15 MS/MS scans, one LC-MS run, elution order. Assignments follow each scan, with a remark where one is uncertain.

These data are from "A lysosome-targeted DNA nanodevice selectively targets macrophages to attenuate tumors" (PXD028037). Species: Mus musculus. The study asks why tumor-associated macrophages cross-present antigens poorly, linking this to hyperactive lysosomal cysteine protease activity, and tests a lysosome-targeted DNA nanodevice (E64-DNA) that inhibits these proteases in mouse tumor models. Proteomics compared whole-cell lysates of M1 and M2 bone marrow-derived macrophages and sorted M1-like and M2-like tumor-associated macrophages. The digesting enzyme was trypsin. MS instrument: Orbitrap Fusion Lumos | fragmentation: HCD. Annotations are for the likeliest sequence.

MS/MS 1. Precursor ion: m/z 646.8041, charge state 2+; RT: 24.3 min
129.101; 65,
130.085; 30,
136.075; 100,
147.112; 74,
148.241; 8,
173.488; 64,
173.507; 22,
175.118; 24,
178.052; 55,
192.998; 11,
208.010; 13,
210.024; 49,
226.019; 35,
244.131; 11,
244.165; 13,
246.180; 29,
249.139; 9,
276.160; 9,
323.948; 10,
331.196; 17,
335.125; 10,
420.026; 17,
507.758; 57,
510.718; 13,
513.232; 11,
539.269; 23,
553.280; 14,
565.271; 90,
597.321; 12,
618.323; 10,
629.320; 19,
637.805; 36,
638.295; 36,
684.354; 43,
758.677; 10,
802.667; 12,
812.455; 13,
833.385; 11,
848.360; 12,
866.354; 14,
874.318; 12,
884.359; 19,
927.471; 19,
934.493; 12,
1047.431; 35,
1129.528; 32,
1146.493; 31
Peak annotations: 147.112: y1 +K, 246.180: y2 +V, 597.321: y5 +STY, 684.354: y6 +S, 812.455: y7 +K, 927.471: y8 +D, 507.758: y9(2+) +S, 1129.528: y10 +N(+0.98), 565.271: y10(2+), 884.359: b8, 1047.431: b9 +Y, 1146.493: b10 +V, 129.101: y1-H2O, 130.085: y1-NH3, 866.354: b8-H2O, 637.805: precursor-H2O(2+), 638.295: precursor-NH3(2+), 244.131: internal-DK, 136.075: imm(Y)
Ranking: {"YN(+0.98)SDKSSTYVK": "99%"}
Formula: C56H85N13O22
Matched intensity: 58%
Bond coverage: 9 of 10
From protein: Cathepsin D (Ctsd, P18242)
Order not fixed by the main ion series: S7-T8

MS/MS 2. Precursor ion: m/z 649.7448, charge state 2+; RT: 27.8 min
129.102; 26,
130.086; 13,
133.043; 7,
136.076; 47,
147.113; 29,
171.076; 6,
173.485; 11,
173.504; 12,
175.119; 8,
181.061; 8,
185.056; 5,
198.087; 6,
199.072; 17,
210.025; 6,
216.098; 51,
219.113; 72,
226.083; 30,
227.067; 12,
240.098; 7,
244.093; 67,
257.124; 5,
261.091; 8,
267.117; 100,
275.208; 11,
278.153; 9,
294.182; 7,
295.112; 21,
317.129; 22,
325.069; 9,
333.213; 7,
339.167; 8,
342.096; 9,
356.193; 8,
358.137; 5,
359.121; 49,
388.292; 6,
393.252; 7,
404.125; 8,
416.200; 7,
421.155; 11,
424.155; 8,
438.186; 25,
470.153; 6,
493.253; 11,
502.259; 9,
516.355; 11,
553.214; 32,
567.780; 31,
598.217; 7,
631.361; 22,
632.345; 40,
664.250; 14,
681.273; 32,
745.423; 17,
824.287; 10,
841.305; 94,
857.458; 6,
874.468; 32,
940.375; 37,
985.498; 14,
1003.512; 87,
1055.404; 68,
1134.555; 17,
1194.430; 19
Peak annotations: 147.113: y1 +K, 278.153: y2 +M, 438.186: y3 +C(+57.02), 553.214: y4 +D, 681.273: y5 +Q, 841.305: y6 +C(+57.02), 421.155: y6(2+), 940.375: y7 +V, 1055.404: y8 +D, 244.093: b2 +NE, 359.121: b3 +D, 129.102: y1-H2O, 130.086: y1-NH3, 664.250: y5-NH3, 824.287: y6-NH3, 226.083: b2-H2O, 227.067: b2-NH3, 342.096: b3-NH3, 216.098: a2, 404.125: internal-C(+57.02)QD, 133.043: imm(C(cam))
Ranking: {"NEDVC(+57.02)QDC(+57.02)MK": "99%"}
Formula: C48H79N15O21S3
Matched intensity: 45%
Bond coverage: 8 of 9
From protein: Prosaposin (Psap, Q61207)
Order not fixed by the main ion series: N1-E2

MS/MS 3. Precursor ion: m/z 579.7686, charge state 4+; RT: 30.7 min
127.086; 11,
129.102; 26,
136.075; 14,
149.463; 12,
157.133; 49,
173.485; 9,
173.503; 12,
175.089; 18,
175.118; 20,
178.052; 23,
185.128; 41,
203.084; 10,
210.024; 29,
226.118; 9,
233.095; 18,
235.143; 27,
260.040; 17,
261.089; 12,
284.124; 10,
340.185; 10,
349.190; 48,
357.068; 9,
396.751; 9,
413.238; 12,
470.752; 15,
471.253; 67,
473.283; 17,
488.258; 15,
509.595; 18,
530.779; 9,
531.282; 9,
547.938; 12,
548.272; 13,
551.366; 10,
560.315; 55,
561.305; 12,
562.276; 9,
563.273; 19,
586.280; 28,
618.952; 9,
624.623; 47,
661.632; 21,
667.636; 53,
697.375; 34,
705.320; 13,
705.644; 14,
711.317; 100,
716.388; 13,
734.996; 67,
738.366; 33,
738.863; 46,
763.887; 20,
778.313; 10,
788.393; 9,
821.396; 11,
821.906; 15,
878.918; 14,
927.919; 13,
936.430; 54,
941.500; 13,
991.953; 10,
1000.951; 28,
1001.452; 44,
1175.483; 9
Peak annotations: 175.118: y1 +R, 473.283: y4 +AVQ, 560.315: y5 +S, 697.375: y6 +H, 349.190: y6(2+), 413.238: y7(2+) +K, 763.887: y13(2+), 509.595: y13(3+), 821.396: y14(2+) +D, 547.938: y14(3+), 878.918: y15(2+) +D, 586.280: y15(3+), 936.430: y16(2+) +N(+0.98), 624.623: y16(3+), 1000.951: y17(2+) +E, 667.636: y17(3+), 711.317: y18(3+) +M, 734.996: y19(3+) +A, 185.128: b2 +IA, 340.185: y6-H2O(2+), 927.919: y16-NH3(2+), 991.953: y17-H2O(2+), 157.133: a2, 175.089: internal-AM-CO, 203.084: internal-AM, 233.095: internal-ME-CO, 261.089: internal-ME, 548.272: y14(3+) M+1, 1001.452: y17(2+) M+1
Ranking: {"IAMEN(+0.98)DDGRTEEEKHSAVQR": "98%"}
Formula: C92H150N30O38S
Matched intensity: 60%
Bond coverage: 12 of 19
From protein: Ataxin-2-like protein (Atxn2l, Q7TQH0)
Order not fixed by the main ion series: G8-E13, A17-Q19

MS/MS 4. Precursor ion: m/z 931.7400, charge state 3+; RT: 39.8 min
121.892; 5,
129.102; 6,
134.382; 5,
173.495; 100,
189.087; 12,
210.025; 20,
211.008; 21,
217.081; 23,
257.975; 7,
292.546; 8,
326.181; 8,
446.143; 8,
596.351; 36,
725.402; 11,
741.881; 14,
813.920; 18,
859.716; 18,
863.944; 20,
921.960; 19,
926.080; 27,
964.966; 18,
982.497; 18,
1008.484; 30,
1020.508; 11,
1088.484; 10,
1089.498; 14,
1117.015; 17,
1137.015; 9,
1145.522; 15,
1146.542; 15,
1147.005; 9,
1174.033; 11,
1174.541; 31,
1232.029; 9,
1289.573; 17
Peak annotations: 596.351: y6, 725.402: y7 +E, 982.497: y9 +EQ, 863.944: y18(2+), 964.966: y20(2+) +SD, 1008.484: y21(2+) +S, 1088.484: y22(2+) +C(+57.02), 1117.015: y23(2+) +G, 1145.522: y24(2+) +G, 1174.033: y25(2+) +G, 217.081: b2 +SE, 1137.015: y24-NH3(2+), 189.087: a2, 1174.541: y25(2+) M+1
Ranking: {"SEGGDGGGC(+57.02)SSDTGSGGASVKEQEPAGPVR at M+1": "90%"}
Formula: C108H174N36O49S
Matched intensity: 42%
Bond coverage: 11 of 29
From protein: Active breakpoint cluster region-related protein (Abr, A0A571BG95)
Order not fixed by the main ion series: S1-E2, G3-D5, S11-D12, T13-K21, E22-Q23, P25-R30

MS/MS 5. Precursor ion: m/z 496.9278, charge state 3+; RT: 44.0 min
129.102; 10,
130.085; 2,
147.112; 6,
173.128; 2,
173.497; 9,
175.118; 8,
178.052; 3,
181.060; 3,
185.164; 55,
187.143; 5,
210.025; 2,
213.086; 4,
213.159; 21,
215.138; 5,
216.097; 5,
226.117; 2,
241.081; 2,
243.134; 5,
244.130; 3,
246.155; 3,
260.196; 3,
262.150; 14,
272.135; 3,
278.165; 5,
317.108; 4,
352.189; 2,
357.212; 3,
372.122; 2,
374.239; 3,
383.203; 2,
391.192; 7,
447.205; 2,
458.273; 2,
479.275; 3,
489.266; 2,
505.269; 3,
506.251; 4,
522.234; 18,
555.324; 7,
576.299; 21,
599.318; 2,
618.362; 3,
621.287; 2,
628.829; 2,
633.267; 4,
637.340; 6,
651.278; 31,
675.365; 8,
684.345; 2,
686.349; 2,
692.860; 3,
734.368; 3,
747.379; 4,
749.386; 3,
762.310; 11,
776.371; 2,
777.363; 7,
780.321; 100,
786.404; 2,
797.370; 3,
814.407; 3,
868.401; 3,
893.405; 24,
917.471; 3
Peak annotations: 147.112: y1 +K, 260.196: y2 +I, 374.239: y3 +N, 489.266: y4 +N(+0.98), 576.299: y5 +S, 675.365: y6 +V, 917.471: y8 +NQ, 637.340: y11(2+) +DKL, 216.097: b2 +SQ, 686.349: b6, 814.407: b7 +Q, 129.102: y1-H2O, 130.085: y1-NH3, 357.212: y3-NH3, 786.404: y7-NH3, 628.829: y11-NH3(2+), 692.860: y12-NH3(2+), 797.370: b7-NH3
Ranking: {"SQDKLNQVSN(+0.98)NIK": "95%"}
Formula: C61H105N19O24
Matched intensity: 17%
Bond coverage: 9 of 12
From protein: Very-long-chain 3-oxoacyl-CoA reductase (Hsd17b12, O70503)
Order not fixed by the main ion series: S1-Q2, D3-L5

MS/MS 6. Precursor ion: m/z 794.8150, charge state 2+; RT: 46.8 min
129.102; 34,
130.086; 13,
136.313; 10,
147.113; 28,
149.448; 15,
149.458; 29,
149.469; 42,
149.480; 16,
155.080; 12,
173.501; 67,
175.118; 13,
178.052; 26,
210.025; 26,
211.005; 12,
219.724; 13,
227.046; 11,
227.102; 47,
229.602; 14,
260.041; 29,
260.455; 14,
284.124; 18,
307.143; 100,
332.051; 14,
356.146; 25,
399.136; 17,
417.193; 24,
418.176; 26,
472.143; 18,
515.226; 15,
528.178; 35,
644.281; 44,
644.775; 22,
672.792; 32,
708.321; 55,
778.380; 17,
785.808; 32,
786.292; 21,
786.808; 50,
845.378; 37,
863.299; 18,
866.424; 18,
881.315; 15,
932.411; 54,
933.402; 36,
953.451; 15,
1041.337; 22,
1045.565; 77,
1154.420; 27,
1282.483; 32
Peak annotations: 147.113: y1 +K, 307.143: y2 +C(+57.02), 708.321: y5 +C(+57.02)LQ, 845.378: y6 +H, 932.411: y7 +S, 644.281: y10(2+) +PEE, 672.792: y11(2+) +G, 399.136: b4, 528.178: b5 +E, 881.315: b8 +ESH, 1041.337: b9 +C(+57.02), 1154.420: b10 +L, 1282.483: b11 +Q, 129.102: y1-H2O, 130.086: y1-NH3, 417.193: y3-H2O, 418.176: y3-NH3, 227.046: b2-H2O, 863.299: b8-H2O, 785.808: precursor-H2O(2+), 786.292: precursor-NH3(2+), 155.080: internal-GP, 227.102: internal-PE, 284.124: internal-GPE, 356.146: internal-PEE
Ranking: {"C(+39.99)TGPEESHC(+57.02)LQC(+57.02)K": "75%", "anything else": "25%"}

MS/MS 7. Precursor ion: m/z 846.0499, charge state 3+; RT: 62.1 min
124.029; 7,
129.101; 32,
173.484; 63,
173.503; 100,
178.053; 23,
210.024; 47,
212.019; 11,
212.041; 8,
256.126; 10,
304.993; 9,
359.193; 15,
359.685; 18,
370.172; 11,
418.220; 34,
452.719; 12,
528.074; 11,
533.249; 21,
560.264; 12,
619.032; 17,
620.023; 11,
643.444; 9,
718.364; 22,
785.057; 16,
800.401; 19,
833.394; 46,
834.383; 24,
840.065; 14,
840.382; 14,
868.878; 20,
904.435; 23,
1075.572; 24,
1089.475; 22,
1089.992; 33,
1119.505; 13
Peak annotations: 418.220: y3 +WGR, 533.249: y4 +D, 718.364: y6 +GK, 359.685: y6(2+), 833.394: y7 +N(+0.98), 904.435: y8 +A, 452.719: y8(2+), 560.264: y10(2+) +TN, 868.878: y16(2+), 1089.475: y20(2+), 359.193: b3 +KTE, 800.401: b7, 840.382: precursor-NH3(3+)
Ranking: {"KTEPSAWTQDTGDTNAN(+0.98)GKDWGR": "90%"}
Formula: C106H158N32O41
Matched intensity: 36%
Bond coverage: 8 of 22
From protein: Protein LYRIC (Mtdh, Q80WJ7)
Order not fixed by the main ion series: K1-E3, P4-W7, T8-D13, T14-N15, G18-K19, W21-R23

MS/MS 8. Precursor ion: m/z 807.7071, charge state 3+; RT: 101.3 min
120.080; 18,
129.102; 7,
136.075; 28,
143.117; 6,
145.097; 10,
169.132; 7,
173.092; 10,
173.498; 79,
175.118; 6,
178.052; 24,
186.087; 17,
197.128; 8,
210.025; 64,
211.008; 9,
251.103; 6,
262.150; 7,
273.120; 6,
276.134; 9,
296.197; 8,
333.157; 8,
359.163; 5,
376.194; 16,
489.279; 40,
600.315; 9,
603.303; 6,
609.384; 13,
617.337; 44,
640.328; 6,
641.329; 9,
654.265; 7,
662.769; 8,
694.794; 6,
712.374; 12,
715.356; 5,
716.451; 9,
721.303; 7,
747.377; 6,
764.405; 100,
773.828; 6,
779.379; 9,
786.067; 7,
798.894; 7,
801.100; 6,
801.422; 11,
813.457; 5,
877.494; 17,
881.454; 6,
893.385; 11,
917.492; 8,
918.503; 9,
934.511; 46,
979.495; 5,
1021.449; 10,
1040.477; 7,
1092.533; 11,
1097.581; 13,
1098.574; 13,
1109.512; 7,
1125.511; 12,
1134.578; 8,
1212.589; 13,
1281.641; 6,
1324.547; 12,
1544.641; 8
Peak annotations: 175.118: y1 +R, 262.150: y2 +S, 376.194: y3 +N, 489.279: y4 +I, 617.337: y5 +Q, 764.405: y6 +F, 877.494: y7 +I, 934.511: y8 +G, 1097.581: y9 +Y, 1212.589: y10 +D, 173.092: b2 +AT, 893.385: b8, 1021.449: b9 +Q, 1324.547: b12 +STD, 662.769: b12(2+), 1544.641: b14 +YG, 359.163: y3-NH3, 600.315: y5-NH3, 747.377: y6-NH3, 917.492: y8-NH3, 654.265: b12-NH3(2+), 145.097: a2, 276.134: internal-FQ, 120.080: imm(F), 136.075: imm(Y)
Ranking: {"ATN(+0.98)YNRGDQSTDYGIFQINSR": "55%", "ATNYN(+0.98)RGDQSTDYGIFQINSR": "30%", "ATNYNR(+0.98)GDQSTDYGIFQINSR": "10%"}
The fragments leave the site open.
From protein: Lysozyme C-2 (Lyz2, P08905)

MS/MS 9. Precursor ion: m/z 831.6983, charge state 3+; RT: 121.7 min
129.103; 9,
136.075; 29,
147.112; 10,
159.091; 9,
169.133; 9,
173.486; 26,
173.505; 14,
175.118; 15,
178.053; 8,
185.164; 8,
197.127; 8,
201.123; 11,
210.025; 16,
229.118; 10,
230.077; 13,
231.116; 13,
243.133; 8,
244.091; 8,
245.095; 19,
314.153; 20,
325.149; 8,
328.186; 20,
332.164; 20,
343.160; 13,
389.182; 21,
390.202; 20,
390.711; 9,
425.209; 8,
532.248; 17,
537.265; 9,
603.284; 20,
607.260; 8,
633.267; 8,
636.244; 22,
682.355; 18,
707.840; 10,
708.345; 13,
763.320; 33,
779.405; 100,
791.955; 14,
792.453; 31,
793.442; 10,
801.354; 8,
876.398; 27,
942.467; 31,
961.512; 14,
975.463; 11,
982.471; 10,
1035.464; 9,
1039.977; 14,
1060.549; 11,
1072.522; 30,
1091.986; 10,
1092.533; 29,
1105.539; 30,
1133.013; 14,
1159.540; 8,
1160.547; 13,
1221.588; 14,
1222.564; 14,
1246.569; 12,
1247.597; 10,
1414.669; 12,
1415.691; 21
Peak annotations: 175.118: y1 +R, 425.209: y3 +SY, 682.355: y6 +SGL, 779.405: y7 +P, 390.202: y7(2+), 942.467: y8 +Y, 1105.539: y9 +Y, 230.077: b2 +ND, 136.075: imm(Y)
Ranking: {"NDGEDSYGTQVTVYYPSGLSYR, carrying a sodium ion in place of a proton (+21.982 Da) at an undetermined site": "40%", "anything else": "60%"}

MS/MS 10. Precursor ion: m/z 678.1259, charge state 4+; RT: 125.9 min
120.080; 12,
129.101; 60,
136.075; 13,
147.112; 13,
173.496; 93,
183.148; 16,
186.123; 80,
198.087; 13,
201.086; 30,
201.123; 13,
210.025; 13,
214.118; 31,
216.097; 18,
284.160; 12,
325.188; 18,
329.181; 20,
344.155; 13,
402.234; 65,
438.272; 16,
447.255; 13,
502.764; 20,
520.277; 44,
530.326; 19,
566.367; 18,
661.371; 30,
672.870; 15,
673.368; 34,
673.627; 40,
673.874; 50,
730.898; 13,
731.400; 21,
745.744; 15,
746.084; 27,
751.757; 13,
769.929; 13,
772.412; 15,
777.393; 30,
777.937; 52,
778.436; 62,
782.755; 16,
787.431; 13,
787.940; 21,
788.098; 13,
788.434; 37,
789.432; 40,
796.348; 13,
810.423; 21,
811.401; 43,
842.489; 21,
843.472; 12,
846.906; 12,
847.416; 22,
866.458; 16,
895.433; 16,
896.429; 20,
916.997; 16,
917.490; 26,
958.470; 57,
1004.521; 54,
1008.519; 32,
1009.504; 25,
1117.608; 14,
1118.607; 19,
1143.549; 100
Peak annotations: 147.112: y1 +K, 402.234: y4 +PGT, 530.326: y5 +K, 661.371: y6 +M, 789.432: y7 +Q, 917.490: y8 +Q, 1004.521: y9 +S, 502.764: y9(2+), 1117.608: y10 +L, 672.870: y12(2+) +NL, 777.937: y14(2+) +PI, 216.097: b2 +QS, 329.181: b3 +I, 129.101: y1-H2O, 772.412: y7-NH3, 198.087: b2-H2O, 796.348: b7-H2O, 895.433: b8-H2O, 1008.519: b9-H2O, 1009.504: b9-NH3, 673.874: b12-H2O(2+), 730.898: b13-H2O(2+), 731.400: b13-NH3(2+), 787.431: b14-H2O(2+), 787.940: b14-NH3(2+), 673.368: precursor-H2O(4+), 673.627: precursor-NH3(4+), 201.123: internal-SI, 325.188: internal-PIN, 344.155: internal-SQQ, 438.272: internal-PINL, 778.436: y14(2+) M+1, 896.429: b8-H2O M+1, 1118.607: y10 M+1
Ranking: {"QSIQQNDVLKPINLLSQQMKPGTK at M+1": "99%"}
Formula: C117H202N34O37S
Matched intensity: 52%
Bond coverage: 12 of 23
From protein: DENN domain-containing protein 4C (Dennd4c, A6H8H2)
Order not fixed by the main ion series: Q1-S2, Q4-K10, P11-I12, N13-L14, P21-T23

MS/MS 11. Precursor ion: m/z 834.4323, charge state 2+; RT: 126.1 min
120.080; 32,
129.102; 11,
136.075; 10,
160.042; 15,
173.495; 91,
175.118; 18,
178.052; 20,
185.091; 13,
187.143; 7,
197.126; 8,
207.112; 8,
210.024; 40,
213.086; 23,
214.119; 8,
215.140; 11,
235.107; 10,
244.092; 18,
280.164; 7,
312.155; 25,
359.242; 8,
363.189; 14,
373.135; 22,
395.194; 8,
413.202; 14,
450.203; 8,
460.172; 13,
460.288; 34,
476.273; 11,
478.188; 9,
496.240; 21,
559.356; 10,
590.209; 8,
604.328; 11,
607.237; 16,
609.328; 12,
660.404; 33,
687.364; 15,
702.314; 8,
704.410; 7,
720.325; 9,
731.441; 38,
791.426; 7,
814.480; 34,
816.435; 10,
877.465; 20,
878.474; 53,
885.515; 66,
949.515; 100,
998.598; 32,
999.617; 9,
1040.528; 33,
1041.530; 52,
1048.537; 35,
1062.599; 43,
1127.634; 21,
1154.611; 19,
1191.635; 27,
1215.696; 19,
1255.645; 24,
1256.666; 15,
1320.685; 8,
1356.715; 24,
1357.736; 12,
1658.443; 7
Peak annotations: 363.189: y3 +SEK, 476.273: y4 +L, 604.328: y5 +Q, 877.465: y8 +SSV, 1040.528: y9 +Y, 213.086: b2 +DP, 312.155: b3 +V, 413.202: b4 +T, 129.102: y1-H2O, 395.194: b4-H2O, 496.240: b5-H2O, 609.328: b6-H2O, 185.091: a2, 136.075: imm(Y), 878.474: y8 M+1, 1041.530: y9 M+1
Ranking: {"DPVTTIYSSVQLSEK at M+1": "99%"}
Formula: C73H119N17O27
Matched intensity: 24%
Bond coverage: 8 of 14
From protein: SLAM family member 5 (Cd84, Q18PI6)
Order not fixed by the main ion series: D1-P2, T5-I6, S8-V10, S13-K15

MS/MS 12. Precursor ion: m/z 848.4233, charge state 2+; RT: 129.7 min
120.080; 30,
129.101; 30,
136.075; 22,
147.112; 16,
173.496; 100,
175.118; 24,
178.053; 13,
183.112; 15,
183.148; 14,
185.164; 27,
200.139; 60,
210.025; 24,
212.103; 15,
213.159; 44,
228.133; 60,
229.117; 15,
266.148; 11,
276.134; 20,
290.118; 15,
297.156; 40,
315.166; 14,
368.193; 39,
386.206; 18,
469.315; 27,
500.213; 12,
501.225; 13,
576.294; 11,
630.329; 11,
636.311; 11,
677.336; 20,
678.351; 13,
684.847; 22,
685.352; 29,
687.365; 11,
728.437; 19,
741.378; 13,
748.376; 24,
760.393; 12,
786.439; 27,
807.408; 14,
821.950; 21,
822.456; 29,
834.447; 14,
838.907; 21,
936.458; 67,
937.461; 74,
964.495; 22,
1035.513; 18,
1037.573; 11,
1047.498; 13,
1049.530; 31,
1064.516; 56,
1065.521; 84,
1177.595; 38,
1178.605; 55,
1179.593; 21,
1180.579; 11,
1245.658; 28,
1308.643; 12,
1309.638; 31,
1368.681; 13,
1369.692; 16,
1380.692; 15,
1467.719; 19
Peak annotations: 175.118: y1 +R, 576.294: y4 +QLC(+57.02), 677.336: y5 +T, 748.376: y6 +A, 936.458: y8 +ST, 1064.516: y9 +Q, 1177.595: y10 +L, 1308.643: y11 +M, 228.133: b2 +NL, 315.166: b3 +S, 386.206: b4 +A, 630.329: b6 +ML, 1047.498: y9-NH3, 297.156: b3-H2O, 368.193: b4-H2O, 500.213: b5-NH3, 200.139: a2, 838.907: precursor-NH3(2+), 290.118: internal-SAM, 937.461: y8 M+1, 1065.521: y9 M+1, 1178.605: y10 M+1, 1309.638: y11 M+1
Ranking: {"NLSAMLQSTATQLC(+57.02)R at M+2": "99%"}
Formula: C68H120N22O24S2
Matched intensity: 48%
Bond coverage: 10 of 14
From protein: C-type lectin domain family 12 member A (Clec12a, Q504P2)
Order not fixed by the main ion series: N1-L2, S8-T9, Q12-C14

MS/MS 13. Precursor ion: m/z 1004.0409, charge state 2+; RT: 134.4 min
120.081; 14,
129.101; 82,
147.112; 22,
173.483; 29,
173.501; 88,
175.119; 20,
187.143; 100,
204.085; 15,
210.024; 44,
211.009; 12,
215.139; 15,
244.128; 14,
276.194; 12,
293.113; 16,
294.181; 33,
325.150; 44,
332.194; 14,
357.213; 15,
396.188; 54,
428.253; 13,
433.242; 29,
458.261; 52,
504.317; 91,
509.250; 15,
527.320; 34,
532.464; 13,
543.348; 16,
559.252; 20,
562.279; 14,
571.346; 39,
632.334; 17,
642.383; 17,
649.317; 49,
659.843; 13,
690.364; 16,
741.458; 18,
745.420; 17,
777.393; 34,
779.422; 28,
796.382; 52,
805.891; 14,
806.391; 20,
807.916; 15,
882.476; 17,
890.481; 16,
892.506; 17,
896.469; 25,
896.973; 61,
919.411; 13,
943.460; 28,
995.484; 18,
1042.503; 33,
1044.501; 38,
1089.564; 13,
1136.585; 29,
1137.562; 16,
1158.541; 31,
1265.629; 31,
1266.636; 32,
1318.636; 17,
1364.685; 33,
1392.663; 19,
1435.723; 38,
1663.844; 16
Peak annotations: 147.112: y1 +K, 294.181: y2 +F, 504.317: y4 +PL, 779.422: y7 +SST, 892.506: y8 +L, 1136.585: y10 +ED, 1265.629: y11 +E, 1364.685: y12 +V, 1435.723: y13 +A, 1663.844: y15 +DI, 896.469: y16(2+) +K, 215.139: b2 +TI, 458.261: b4 +KD, 571.346: b5 +I, 642.383: b6 +A, 741.458: b7 +V, 129.101: y1-H2O, 187.143: a2, 543.348: a5, 357.213: internal-IKD, 428.253: internal-KDIA, 120.081: imm(F), 896.973: y16(2+) M+1, 1266.636: y11 M+1
Ranking: {"TIKDIAVEEDLSSTPLFK at M+1": "99%"}
Formula: C90H148N20O31
Matched intensity: 46%
Bond coverage: 12 of 17
From protein: Neutrophil cytosol factor 4 (Ncf4, P97369)
Order not fixed by the main ion series: T1-I2, E9-D10, S12-T14, P15-L16

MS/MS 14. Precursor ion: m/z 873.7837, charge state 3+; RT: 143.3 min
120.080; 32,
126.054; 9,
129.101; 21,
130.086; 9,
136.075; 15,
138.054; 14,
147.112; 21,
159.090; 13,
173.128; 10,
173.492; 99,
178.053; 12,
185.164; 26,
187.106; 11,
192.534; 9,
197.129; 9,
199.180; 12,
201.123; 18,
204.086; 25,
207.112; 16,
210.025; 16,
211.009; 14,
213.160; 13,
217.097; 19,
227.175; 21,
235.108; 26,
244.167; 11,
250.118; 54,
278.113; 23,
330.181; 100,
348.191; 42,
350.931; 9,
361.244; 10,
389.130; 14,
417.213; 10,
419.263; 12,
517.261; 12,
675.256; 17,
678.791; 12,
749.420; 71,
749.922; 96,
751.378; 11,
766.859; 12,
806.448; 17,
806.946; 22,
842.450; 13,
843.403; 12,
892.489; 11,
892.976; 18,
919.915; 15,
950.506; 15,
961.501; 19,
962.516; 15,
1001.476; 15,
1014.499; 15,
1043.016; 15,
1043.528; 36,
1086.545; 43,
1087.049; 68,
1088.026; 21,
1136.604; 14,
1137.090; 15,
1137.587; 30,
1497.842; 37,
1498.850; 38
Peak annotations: 147.112: y1 +K, 361.244: y3 +LT, 1497.842: y13, 749.420: y13(2+), 806.448: y14(2+) +N, 892.489: y16(2+) +TA, 1014.499: y18(2+) +ED, 1043.016: y19(2+) +G, 1086.545: y20(2+) +S, 235.108: b2 +FS, 348.191: b3 +L, 129.101: y1-H2O, 130.086: y1-NH3, 217.097: b2-H2O, 330.181: b3-H2O, 207.112: a2, 389.130: internal-SGED, 120.080: imm(F), 749.922: y13(2+) M+1, 806.946: y14(2+) M+1, 1087.049: y20(2+) M+1, 1498.850: y13 M+1
Ranking: {"FSLVSGEDTANPPVIDKMEVQLTK at M+1": "55%", "FSLVSGEDTAN(+0.98)PPVIDKMEVQLTK": "30%"}
The 1 Da shift has two readings: isotope or deamidation.
From protein: Intermembrane lipid transfer protein VPS13C (Vps13c, Q8BX70)

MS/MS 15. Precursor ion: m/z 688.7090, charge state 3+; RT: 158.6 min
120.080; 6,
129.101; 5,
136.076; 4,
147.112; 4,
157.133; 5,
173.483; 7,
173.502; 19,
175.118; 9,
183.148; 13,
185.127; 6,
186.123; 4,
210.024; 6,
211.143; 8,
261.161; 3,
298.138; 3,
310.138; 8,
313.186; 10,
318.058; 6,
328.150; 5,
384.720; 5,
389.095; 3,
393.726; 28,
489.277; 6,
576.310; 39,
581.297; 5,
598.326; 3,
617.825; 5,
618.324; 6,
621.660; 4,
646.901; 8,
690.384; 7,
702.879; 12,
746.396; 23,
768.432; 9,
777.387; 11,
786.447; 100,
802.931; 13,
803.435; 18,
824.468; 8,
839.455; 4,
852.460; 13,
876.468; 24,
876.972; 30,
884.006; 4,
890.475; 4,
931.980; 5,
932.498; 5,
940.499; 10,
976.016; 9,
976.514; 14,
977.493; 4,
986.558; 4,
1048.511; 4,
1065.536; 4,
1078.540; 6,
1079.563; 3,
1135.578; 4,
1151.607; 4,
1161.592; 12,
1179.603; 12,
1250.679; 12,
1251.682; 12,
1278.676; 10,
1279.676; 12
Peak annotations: 175.118: y1 +R, 489.277: y4 +TVN, 576.310: y5 +S, 786.447: y7 +PL, 393.726: y7(2+), 986.558: y9 +TV, 617.825: y11(2+) +PE(+21.98), 702.879: y13(2+) +GI, 746.396: y14(2+) +S, 802.931: y15(2+) +L, 876.468: y16(2+) +F, 940.499: y17(2+) +Q, 976.016: y18(2+) +A, 185.127: b2 +IA, 313.186: b3 +Q, 1078.540: b10, 1179.603: b11 +T, 1278.676: b12 +V, 768.432: y7-H2O, 384.720: y7-H2O(2+), 931.980: y17-NH3(2+), 1161.592: b11-H2O, 157.133: a2, 1151.607: a11, 1250.679: a12, 183.148: internal-IP-CO, 211.143: internal-IP, 261.161: internal-FL, 120.080: imm(F), 618.324: y11(2+) M+1, 803.435: y15(2+) M+1, 876.972: y16(2+) M+1, 976.514: y18(2+) M+1, 1251.682: a12 M+1, 1279.676: b12 M+1
Ranking: {"IAQFLSGIPETVPLSTVNR and a sodium ion in place of a proton (+21.982 Da), position not fixed by the fragments": "90%"}